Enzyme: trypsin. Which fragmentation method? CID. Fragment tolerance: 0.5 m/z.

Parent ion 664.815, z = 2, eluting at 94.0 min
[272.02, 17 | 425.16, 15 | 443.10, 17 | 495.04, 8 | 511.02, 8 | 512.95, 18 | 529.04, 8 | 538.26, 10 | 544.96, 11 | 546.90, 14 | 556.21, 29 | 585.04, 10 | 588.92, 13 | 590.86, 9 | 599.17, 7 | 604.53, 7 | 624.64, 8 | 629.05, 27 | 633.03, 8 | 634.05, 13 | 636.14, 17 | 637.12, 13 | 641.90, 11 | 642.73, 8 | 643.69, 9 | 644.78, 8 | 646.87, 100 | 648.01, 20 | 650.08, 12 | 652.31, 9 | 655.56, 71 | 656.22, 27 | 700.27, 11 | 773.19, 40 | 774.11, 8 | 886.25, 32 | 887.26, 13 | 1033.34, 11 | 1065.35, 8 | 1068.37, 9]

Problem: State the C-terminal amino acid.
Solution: The residue is tyrosine (Y).

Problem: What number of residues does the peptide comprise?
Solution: It has 11 residues.

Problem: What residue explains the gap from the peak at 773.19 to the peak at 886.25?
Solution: The gap equals 113.06 and corresponds to leucine or isoleucine (L/I), which has a residue mass of 113.08.

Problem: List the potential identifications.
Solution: ELTVIGSWM(ox)NY
P(correct): 90%
Other candidates: ELTVIGSW(ox)MNY, probability 5%

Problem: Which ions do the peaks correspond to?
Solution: 629.05 = y4 | 773.19 = y6 | 886.25 = y7 | 556.21 = b5 | 700.27 = b7 | 1033.34 = b9 | 1068.37 = y9-H2O | 425.16 = b4-H2O | 538.26 = b5-H2O | 443.10 = b4 or y3 | 655.56 = prec-H2O^2 | 774.11 = y6+i | 887.26 = y7+i